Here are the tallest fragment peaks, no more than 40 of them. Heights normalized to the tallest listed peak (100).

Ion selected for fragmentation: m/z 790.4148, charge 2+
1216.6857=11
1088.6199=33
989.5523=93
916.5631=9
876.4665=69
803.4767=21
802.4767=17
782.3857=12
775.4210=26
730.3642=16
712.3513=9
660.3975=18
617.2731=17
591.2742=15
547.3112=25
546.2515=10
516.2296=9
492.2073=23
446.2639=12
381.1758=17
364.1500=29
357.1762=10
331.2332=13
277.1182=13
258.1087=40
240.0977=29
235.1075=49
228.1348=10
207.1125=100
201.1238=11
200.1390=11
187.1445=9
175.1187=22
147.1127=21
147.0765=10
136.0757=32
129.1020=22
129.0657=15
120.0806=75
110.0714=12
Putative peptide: SFEQVLTDITDAIK
Est. probability: 0.99
Mods: none | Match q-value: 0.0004 | Species: Mus musculus | Peptide ends: one end was not made by the enzyme
Assigned peaks:
  207.1125 a2
  989.5523 y9
  120.0806 imm F
  876.4665 y8
  235.1075 b2
  258.1087 int EQ
  1088.6199 y10
  240.0977 int EQ-18
  364.1500 b3
  775.4210 y7
  547.3112 y5
  492.2073 b4
  129.1020 y1-18
  147.1127 y1
  660.3975 y6
  591.2742 b5
  277.1182 int FE
  331.2332 y3
  446.2639 y4
  200.1390 int QV-28
  1216.6857 y11
  228.1348 int QV
  357.1762 int EQV

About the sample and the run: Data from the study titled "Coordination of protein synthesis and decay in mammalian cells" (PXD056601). This one is from Mus musculus. For digestion, trypsin was used. Instrument: Orbitrap Exploris 480, HCD.